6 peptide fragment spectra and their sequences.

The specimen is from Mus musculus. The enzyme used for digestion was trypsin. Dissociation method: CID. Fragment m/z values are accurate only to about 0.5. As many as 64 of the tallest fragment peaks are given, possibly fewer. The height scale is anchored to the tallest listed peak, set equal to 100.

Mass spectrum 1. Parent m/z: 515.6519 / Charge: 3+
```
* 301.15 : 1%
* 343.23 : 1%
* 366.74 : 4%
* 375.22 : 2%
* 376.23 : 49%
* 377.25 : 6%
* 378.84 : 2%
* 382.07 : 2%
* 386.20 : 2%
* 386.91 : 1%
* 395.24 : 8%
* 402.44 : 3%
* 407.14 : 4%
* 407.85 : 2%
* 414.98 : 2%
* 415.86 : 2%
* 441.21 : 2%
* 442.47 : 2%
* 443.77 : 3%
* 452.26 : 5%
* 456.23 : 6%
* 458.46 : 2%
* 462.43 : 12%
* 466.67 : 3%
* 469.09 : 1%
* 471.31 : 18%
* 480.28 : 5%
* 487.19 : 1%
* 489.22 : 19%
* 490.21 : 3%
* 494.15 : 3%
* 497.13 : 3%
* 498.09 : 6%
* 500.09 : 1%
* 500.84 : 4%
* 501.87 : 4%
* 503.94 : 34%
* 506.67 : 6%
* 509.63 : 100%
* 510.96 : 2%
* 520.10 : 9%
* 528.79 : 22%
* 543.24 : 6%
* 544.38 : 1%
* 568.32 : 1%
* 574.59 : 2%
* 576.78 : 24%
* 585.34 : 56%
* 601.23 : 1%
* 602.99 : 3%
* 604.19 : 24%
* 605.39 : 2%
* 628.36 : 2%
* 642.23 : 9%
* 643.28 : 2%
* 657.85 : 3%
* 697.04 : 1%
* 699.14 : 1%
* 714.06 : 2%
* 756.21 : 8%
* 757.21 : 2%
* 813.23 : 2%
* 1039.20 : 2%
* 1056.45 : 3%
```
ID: [TMT6plex]-ILSVNGQDLK[TMT6plex]
Match confidence: 99%
Bond coverage: 8 of 9 | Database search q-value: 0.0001
Peak annotations:
```
* 301.15 : 1% = unassigned
* 343.23 : 1% = unassigned
* 366.74 : 4% = y4^2
* 375.22 : 2% = unassigned
* 376.23 : 49% = y1
* 377.25 : 6% = y1 iso1
* 378.84 : 2% = b5^2
* 382.07 : 2% = unassigned
* 386.20 : 2% = unassigned
* 386.91 : 1% = unassigned
* 395.24 : 8% = y5^2
* 402.44 : 3% = unassigned
* 407.14 : 4% = b6^2
* 407.85 : 2% = unassigned
* 414.98 : 2% = unassigned
* 415.86 : 2% = unassigned
* 441.21 : 2% = unassigned
* 442.47 : 2% = unassigned
* 443.77 : 3% = unassigned
* 452.26 : 5% = y6^2
* 456.23 : 6% = b2
* 458.46 : 2% = unassigned
* 462.43 : 12% = b7-18^2
* 466.67 : 3% = unassigned
* 469.09 : 1% = unassigned
* 471.31 : 18% = b7^2 or y2-18
* 480.28 : 5% = unassigned
* 487.19 : 1% = unassigned
* 489.22 : 19% = y2
* 490.21 : 3% = y2 iso1
* 494.15 : 3% = unassigned
* 497.13 : 3% = unassigned
* 498.09 : 6% = unassigned
* 500.09 : 1% = unassigned
* 500.84 : 4% = unassigned
* 501.87 : 4% = unassigned
* 503.94 : 34% = unassigned
* 506.67 : 6% = unassigned
* 509.63 : 100% = parent-18^3
* 510.96 : 2% = unassigned
* 520.10 : 9% = b8-18^2 or b8-17^2
* 528.79 : 22% = b8^2
* 543.24 : 6% = b3
* 544.38 : 1% = b3 iso1
* 568.32 : 1% = unassigned
* 574.59 : 2% = unassigned
* 576.78 : 24% = b9-18^2 or b9-17^2
* 585.34 : 56% = b9^2
* 601.23 : 1% = unassigned
* 602.99 : 3% = unassigned
* 604.19 : 24% = y3
* 605.39 : 2% = unassigned
* 628.36 : 2% = unassigned
* 642.23 : 9% = b4
* 643.28 : 2% = b4 iso1
* 657.85 : 3% = unassigned
* 697.04 : 1% = unassigned
* 699.14 : 1% = unassigned
* 714.06 : 2% = unassigned
* 756.21 : 8% = b5
* 757.21 : 2% = b5 iso1
* 813.23 : 2% = unassigned
* 1039.20 : 2% = unassigned
* 1056.45 : 3% = b8
```

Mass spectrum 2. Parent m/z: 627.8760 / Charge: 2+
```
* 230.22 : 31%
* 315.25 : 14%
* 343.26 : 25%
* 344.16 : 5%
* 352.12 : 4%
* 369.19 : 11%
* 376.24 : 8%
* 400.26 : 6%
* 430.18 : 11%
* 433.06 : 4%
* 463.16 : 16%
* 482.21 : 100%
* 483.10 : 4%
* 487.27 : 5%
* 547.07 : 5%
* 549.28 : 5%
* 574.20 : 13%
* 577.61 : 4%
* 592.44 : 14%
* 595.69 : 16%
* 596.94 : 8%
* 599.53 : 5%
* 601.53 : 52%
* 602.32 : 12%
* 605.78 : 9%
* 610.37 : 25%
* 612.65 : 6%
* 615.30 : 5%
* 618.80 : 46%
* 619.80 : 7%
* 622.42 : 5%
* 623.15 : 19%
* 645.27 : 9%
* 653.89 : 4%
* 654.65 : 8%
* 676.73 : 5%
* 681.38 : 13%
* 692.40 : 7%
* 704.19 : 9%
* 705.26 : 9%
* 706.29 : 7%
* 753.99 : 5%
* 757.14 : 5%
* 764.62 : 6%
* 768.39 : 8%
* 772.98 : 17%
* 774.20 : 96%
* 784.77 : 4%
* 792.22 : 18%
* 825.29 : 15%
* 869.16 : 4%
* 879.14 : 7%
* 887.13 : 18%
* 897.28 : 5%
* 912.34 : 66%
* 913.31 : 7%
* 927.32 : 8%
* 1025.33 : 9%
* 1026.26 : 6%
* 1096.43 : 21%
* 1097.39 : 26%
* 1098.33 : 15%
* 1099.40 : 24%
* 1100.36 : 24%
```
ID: [TMT6plex]-ISGSAFSK[TMT6plex]
Match confidence: 99%
Bond coverage: 7 of 7 | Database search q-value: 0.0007
Peak annotations:
```
* 230.22 : 31% = unassigned
* 315.25 : 14% = a1
* 343.26 : 25% = b1
* 344.16 : 5% = unassigned
* 352.12 : 4% = unassigned
* 369.19 : 11% = unassigned
* 376.24 : 8% = y1
* 400.26 : 6% = unassigned
* 430.18 : 11% = b2
* 433.06 : 4% = unassigned
* 463.16 : 16% = y2
* 482.21 : 100% = unassigned
* 483.10 : 4% = unassigned
* 487.27 : 5% = b3
* 547.07 : 5% = unassigned
* 549.28 : 5% = unassigned
* 574.20 : 13% = b4
* 577.61 : 4% = unassigned
* 592.44 : 14% = unassigned
* 595.69 : 16% = unassigned
* 596.94 : 8% = unassigned
* 599.53 : 5% = unassigned
* 601.53 : 52% = unassigned
* 602.32 : 12% = unassigned
* 605.78 : 9% = unassigned
* 610.37 : 25% = y3
* 612.65 : 6% = unassigned
* 615.30 : 5% = unassigned
* 618.80 : 46% = parent-18^2
* 619.80 : 7% = unassigned
* 622.42 : 5% = unassigned
* 623.15 : 19% = unassigned
* 645.27 : 9% = b5
* 653.89 : 4% = unassigned
* 654.65 : 8% = unassigned
* 676.73 : 5% = unassigned
* 681.38 : 13% = y4
* 692.40 : 7% = unassigned
* 704.19 : 9% = unassigned
* 705.26 : 9% = unassigned
* 706.29 : 7% = unassigned
* 753.99 : 5% = unassigned
* 757.14 : 5% = unassigned
* 764.62 : 6% = unassigned
* 768.39 : 8% = y5
* 772.98 : 17% = unassigned
* 774.20 : 96% = b6-18
* 784.77 : 4% = unassigned
* 792.22 : 18% = b6
* 825.29 : 15% = y6
* 869.16 : 4% = unassigned
* 879.14 : 7% = unassigned
* 887.13 : 18% = unassigned
* 897.28 : 5% = unassigned
* 912.34 : 66% = y7
* 913.31 : 7% = y7 iso1
* 927.32 : 8% = unassigned
* 1025.33 : 9% = unassigned
* 1026.26 : 6% = unassigned
* 1096.43 : 21% = unassigned
* 1097.39 : 26% = unassigned
* 1098.33 : 15% = unassigned
* 1099.40 : 24% = unassigned
* 1100.36 : 24% = unassigned
```

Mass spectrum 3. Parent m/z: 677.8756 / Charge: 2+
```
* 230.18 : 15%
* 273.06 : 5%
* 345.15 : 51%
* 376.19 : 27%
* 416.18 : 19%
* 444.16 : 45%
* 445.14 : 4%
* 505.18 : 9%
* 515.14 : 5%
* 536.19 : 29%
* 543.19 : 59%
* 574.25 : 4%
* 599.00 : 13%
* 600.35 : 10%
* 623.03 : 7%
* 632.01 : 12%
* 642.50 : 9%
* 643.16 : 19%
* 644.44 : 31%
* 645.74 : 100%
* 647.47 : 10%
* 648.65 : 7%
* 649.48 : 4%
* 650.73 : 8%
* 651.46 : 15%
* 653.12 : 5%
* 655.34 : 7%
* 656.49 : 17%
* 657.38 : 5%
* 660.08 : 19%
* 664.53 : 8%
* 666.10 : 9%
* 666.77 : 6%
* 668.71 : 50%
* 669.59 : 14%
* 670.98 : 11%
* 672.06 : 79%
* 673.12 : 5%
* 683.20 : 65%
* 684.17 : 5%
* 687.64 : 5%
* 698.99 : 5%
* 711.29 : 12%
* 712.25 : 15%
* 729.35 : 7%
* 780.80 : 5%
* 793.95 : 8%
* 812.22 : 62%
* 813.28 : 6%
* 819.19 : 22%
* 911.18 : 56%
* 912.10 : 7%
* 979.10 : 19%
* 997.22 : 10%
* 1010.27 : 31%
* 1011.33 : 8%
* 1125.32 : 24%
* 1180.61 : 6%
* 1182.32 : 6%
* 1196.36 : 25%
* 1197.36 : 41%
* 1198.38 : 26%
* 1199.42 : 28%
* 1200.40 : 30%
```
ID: [TMT6plex]-DVVEFC[Carbamidomethyl]K[TMT6plex]
Match confidence: 99%
Bond coverage: 6 of 6 | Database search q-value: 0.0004 | Organism: Mus musculus
Peak annotations:
```
* 230.18 : 15% = unassigned
* 273.06 : 5% = unassigned
* 345.15 : 51% = b1
* 376.19 : 27% = y1
* 416.18 : 19% = a2
* 444.16 : 45% = b2
* 445.14 : 4% = b2 iso1
* 505.18 : 9% = unassigned
* 515.14 : 5% = a3
* 536.19 : 29% = y2
* 543.19 : 59% = b3
* 574.25 : 4% = unassigned
* 599.00 : 13% = unassigned
* 600.35 : 10% = unassigned
* 623.03 : 7% = unassigned
* 632.01 : 12% = unassigned
* 642.50 : 9% = unassigned
* 643.16 : 19% = unassigned
* 644.44 : 31% = unassigned
* 645.74 : 100% = unassigned
* 647.47 : 10% = unassigned
* 648.65 : 7% = unassigned
* 649.48 : 4% = unassigned
* 650.73 : 8% = unassigned
* 651.46 : 15% = unassigned
* 653.12 : 5% = unassigned
* 655.34 : 7% = unassigned
* 656.49 : 17% = unassigned
* 657.38 : 5% = unassigned
* 660.08 : 19% = unassigned
* 664.53 : 8% = unassigned
* 666.10 : 9% = y3-17
* 666.77 : 6% = unassigned
* 668.71 : 50% = parent-18^2
* 669.59 : 14% = unassigned
* 670.98 : 11% = unassigned
* 672.06 : 79% = b4
* 673.12 : 5% = b4 iso1
* 683.20 : 65% = y3
* 684.17 : 5% = y3 iso1
* 687.64 : 5% = unassigned
* 698.99 : 5% = unassigned
* 711.29 : 12% = unassigned
* 712.25 : 15% = unassigned
* 729.35 : 7% = unassigned
* 780.80 : 5% = unassigned
* 793.95 : 8% = unassigned
* 812.22 : 62% = y4
* 813.28 : 6% = y4 iso1
* 819.19 : 22% = b5
* 911.18 : 56% = y5
* 912.10 : 7% = y5 iso1
* 979.10 : 19% = b6
* 997.22 : 10% = unassigned
* 1010.27 : 31% = y6
* 1011.33 : 8% = y6 iso1
* 1125.32 : 24% = unassigned
* 1180.61 : 6% = unassigned
* 1182.32 : 6% = unassigned
* 1196.36 : 25% = unassigned
* 1197.36 : 41% = unassigned
* 1198.38 : 26% = unassigned
* 1199.42 : 28% = unassigned
* 1200.40 : 30% = unassigned
```

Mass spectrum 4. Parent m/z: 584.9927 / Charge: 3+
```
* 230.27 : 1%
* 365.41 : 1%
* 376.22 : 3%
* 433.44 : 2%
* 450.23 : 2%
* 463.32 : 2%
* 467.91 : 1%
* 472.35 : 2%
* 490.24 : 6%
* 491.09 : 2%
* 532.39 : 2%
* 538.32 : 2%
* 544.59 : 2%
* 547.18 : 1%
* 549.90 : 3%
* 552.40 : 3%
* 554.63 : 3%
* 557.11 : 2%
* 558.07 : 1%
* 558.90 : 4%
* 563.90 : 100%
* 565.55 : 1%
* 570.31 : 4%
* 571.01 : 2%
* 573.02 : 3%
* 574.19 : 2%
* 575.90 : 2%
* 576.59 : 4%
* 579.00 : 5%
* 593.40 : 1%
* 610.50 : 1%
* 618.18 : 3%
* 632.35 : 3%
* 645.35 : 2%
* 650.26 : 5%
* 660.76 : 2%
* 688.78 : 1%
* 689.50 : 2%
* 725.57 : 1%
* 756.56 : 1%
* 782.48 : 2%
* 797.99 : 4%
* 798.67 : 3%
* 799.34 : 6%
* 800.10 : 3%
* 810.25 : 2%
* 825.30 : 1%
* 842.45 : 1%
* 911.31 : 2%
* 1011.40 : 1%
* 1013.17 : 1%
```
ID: [TMT6plex]-RVPFITC[Carbamidomethyl]C[Carbamidomethyl]GGK[TMT6plex]
Match confidence: 99%
Bond coverage: 6 of 10 | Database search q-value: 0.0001 | Organism: Mus musculus
Peak annotations:
```
* 230.27 : 1% = unassigned
* 365.41 : 1% = unassigned
* 376.22 : 3% = y1
* 433.44 : 2% = unassigned
* 450.23 : 2% = unassigned
* 463.32 : 2% = b6-18^2
* 467.91 : 1% = unassigned
* 472.35 : 2% = unassigned
* 490.24 : 6% = y3
* 491.09 : 2% = y3 iso1
* 532.39 : 2% = unassigned
* 538.32 : 2% = unassigned
* 544.59 : 2% = unassigned
* 547.18 : 1% = unassigned
* 549.90 : 3% = unassigned
* 552.40 : 3% = b7^2
* 554.63 : 3% = unassigned
* 557.11 : 2% = unassigned
* 558.07 : 1% = unassigned
* 558.90 : 4% = unassigned
* 563.90 : 100% = unassigned
* 565.55 : 1% = unassigned
* 570.31 : 4% = unassigned
* 571.01 : 2% = unassigned
* 573.02 : 3% = unassigned
* 574.19 : 2% = unassigned
* 575.90 : 2% = unassigned
* 576.59 : 4% = unassigned
* 579.00 : 5% = unassigned
* 593.40 : 1% = unassigned
* 610.50 : 1% = unassigned
* 618.18 : 3% = unassigned
* 632.35 : 3% = unassigned
* 645.35 : 2% = unassigned
* 650.26 : 5% = y4
* 660.76 : 2% = b9^2
* 688.78 : 1% = unassigned
* 689.50 : 2% = b10^2
* 725.57 : 1% = unassigned
* 756.56 : 1% = unassigned
* 782.48 : 2% = unassigned
* 797.99 : 4% = unassigned
* 798.67 : 3% = unassigned
* 799.34 : 6% = unassigned
* 800.10 : 3% = unassigned
* 810.25 : 2% = y5
* 825.30 : 1% = unassigned
* 842.45 : 1% = b5
* 911.31 : 2% = unassigned
* 1011.40 : 1% = unassigned
* 1013.17 : 1% = unassigned
```

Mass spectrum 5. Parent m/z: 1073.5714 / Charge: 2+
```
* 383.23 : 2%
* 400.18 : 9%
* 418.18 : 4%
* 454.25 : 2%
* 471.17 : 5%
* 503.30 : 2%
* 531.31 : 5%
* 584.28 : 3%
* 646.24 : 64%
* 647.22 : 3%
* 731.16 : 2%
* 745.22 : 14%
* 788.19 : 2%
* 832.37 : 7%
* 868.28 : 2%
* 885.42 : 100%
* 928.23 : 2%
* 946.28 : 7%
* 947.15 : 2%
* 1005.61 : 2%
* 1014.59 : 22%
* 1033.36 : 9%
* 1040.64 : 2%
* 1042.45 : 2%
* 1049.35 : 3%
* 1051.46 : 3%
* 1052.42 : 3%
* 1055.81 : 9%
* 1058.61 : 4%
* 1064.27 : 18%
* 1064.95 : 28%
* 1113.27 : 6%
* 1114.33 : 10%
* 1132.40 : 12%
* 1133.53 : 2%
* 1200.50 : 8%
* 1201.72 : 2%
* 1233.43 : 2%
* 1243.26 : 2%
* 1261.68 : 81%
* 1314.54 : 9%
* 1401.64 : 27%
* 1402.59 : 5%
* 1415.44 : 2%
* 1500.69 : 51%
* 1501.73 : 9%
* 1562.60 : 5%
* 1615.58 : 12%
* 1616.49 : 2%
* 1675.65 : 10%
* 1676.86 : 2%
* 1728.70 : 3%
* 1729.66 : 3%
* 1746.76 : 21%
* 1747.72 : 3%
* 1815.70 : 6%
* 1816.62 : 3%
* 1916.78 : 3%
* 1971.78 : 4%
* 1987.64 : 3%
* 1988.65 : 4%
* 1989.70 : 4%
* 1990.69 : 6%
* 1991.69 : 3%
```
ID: [TMT6plex]-TSLDVSNSVEPGFLAPGAR
Match confidence: 99%
Bond coverage: 16 of 18 | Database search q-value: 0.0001 | Organism: Mus musculus
Peak annotations:
```
* 383.23 : 2% = unassigned
* 400.18 : 9% = y4 or b2-18
* 418.18 : 4% = b2
* 454.25 : 2% = y5-17
* 471.17 : 5% = y5
* 503.30 : 2% = a3
* 531.31 : 5% = b3
* 584.28 : 3% = y6
* 646.24 : 64% = b4
* 647.22 : 3% = b4 iso1
* 731.16 : 2% = y7
* 745.22 : 14% = b5
* 788.19 : 2% = y8
* 832.37 : 7% = b6
* 868.28 : 2% = y9-17
* 885.42 : 100% = y9
* 928.23 : 2% = b7-18
* 946.28 : 7% = b7
* 947.15 : 2% = b7 iso1
* 1005.61 : 2% = unassigned
* 1014.59 : 22% = y10
* 1033.36 : 9% = b8
* 1040.64 : 2% = unassigned
* 1042.45 : 2% = unassigned
* 1049.35 : 3% = unassigned
* 1051.46 : 3% = unassigned
* 1052.42 : 3% = unassigned
* 1055.81 : 9% = unassigned
* 1058.61 : 4% = unassigned
* 1064.27 : 18% = parent-18^2
* 1064.95 : 28% = unassigned
* 1113.27 : 6% = unassigned
* 1114.33 : 10% = b9-18
* 1132.40 : 12% = b9
* 1133.53 : 2% = b9 iso1
* 1200.50 : 8% = y12
* 1201.72 : 2% = unassigned
* 1233.43 : 2% = a10
* 1243.26 : 2% = unassigned
* 1261.68 : 81% = b10
* 1314.54 : 9% = y13
* 1401.64 : 27% = y14
* 1402.59 : 5% = y14 iso1
* 1415.44 : 2% = b12
* 1500.69 : 51% = y15
* 1501.73 : 9% = y15 iso1
* 1562.60 : 5% = b13
* 1615.58 : 12% = y16
* 1616.49 : 2% = y16 iso1
* 1675.65 : 10% = b14
* 1676.86 : 2% = unassigned
* 1728.70 : 3% = unassigned
* 1729.66 : 3% = unassigned
* 1746.76 : 21% = b15
* 1747.72 : 3% = b15 iso1
* 1815.70 : 6% = y18
* 1816.62 : 3% = y18 iso1
* 1916.78 : 3% = unassigned
* 1971.78 : 4% = b18
* 1987.64 : 3% = unassigned
* 1988.65 : 4% = unassigned
* 1989.70 : 4% = unassigned
* 1990.69 : 6% = unassigned
* 1991.69 : 3% = unassigned
```

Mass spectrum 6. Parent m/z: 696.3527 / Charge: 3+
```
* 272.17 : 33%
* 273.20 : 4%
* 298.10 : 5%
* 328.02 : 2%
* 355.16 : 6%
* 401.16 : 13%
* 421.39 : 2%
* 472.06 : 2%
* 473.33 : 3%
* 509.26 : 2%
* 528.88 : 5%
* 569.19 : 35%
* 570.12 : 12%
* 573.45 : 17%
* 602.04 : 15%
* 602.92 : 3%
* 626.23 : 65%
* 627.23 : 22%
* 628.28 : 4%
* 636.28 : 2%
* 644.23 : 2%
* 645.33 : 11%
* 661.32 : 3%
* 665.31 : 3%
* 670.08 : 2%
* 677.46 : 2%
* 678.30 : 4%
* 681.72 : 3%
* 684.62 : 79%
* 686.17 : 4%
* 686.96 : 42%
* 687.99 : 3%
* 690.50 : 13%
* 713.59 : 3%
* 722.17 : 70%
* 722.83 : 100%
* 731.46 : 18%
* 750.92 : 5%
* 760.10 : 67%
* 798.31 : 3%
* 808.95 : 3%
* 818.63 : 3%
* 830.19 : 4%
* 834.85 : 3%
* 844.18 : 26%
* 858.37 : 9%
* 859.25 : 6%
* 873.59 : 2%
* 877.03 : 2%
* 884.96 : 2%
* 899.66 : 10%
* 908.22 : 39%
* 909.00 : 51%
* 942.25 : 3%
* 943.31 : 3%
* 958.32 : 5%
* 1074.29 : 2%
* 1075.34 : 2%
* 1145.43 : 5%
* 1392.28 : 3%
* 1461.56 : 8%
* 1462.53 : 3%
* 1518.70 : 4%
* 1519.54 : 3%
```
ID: [TMT6plex]-ADEVTLSEAGSTAGPAEPR
Match confidence: 99%
Bond coverage: 9 of 18 | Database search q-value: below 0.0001 | Organism: Mus musculus
Peak annotations:
```
* 272.17 : 33% = y2
* 273.20 : 4% = unassigned
* 298.10 : 5% = unassigned
* 328.02 : 2% = unassigned
* 355.16 : 6% = unassigned
* 401.16 : 13% = y3
* 421.39 : 2% = unassigned
* 472.06 : 2% = unassigned
* 473.33 : 3% = unassigned
* 509.26 : 2% = unassigned
* 528.88 : 5% = unassigned
* 569.19 : 35% = y5
* 570.12 : 12% = y5 iso1
* 573.45 : 17% = b9^2
* 602.04 : 15% = b10^2
* 602.92 : 3% = unassigned
* 626.23 : 65% = y6
* 627.23 : 22% = y6 iso1
* 628.28 : 4% = unassigned
* 636.28 : 2% = b11-18^2
* 644.23 : 2% = b4
* 645.33 : 11% = b11^2
* 661.32 : 3% = unassigned
* 665.31 : 3% = unassigned
* 670.08 : 2% = unassigned
* 677.46 : 2% = unassigned
* 678.30 : 4% = unassigned
* 681.72 : 3% = unassigned
* 684.62 : 79% = unassigned
* 686.17 : 4% = unassigned
* 686.96 : 42% = b12-18^2
* 687.99 : 3% = unassigned
* 690.50 : 13% = parent-18^3
* 713.59 : 3% = unassigned
* 722.17 : 70% = unassigned
* 722.83 : 100% = y15^2
* 731.46 : 18% = b13^2
* 750.92 : 5% = b14-18^2
* 760.10 : 67% = b14^2
* 798.31 : 3% = y8
* 808.95 : 3% = unassigned
* 818.63 : 3% = unassigned
* 830.19 : 4% = unassigned
* 834.85 : 3% = b16-18^2
* 844.18 : 26% = b16^2
* 858.37 : 9% = b6
* 859.25 : 6% = b6 iso1
* 873.59 : 2% = unassigned
* 877.03 : 2% = unassigned
* 884.96 : 2% = y18-18^2
* 899.66 : 10% = b17-18^2
* 908.22 : 39% = b17^2
* 909.00 : 51% = unassigned
* 942.25 : 3% = y10
* 943.31 : 3% = unassigned
* 958.32 : 5% = unassigned
* 1074.29 : 2% = unassigned
* 1075.34 : 2% = unassigned
* 1145.43 : 5% = b9
* 1392.28 : 3% = unassigned
* 1461.56 : 8% = b13
* 1462.53 : 3% = b13 iso1
* 1518.70 : 4% = b14
* 1519.54 : 3% = b14 iso1
```